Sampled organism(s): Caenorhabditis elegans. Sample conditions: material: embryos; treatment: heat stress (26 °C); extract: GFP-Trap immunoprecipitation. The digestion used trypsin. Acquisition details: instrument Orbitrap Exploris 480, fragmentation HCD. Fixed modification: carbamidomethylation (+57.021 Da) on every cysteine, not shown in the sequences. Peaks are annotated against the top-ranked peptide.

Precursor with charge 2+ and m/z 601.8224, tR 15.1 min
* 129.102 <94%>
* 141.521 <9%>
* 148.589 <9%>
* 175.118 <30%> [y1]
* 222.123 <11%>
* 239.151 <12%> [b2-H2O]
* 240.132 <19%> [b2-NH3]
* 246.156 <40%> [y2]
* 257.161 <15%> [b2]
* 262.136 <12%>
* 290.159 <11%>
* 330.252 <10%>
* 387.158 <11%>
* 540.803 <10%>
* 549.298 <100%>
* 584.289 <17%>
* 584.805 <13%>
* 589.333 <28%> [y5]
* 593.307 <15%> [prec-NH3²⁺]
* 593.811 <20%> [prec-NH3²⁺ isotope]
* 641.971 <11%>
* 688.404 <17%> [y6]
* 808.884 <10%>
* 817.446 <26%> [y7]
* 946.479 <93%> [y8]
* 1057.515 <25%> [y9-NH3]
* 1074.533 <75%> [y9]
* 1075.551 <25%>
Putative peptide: KQEEVTIEAR (0.99)
Modifications: none; Calculated monoisotopic mass: 1201.6303 Da; Precursor mass error: -0.0 ppm; Matched intensity: 54%; Bonds covered: 7 of 9; Protein: Serine/threonine-protein kinase mrck-1 (mrck-1, O01583); Position in protein: 630-639; Taxon: Caenorhabditis elegans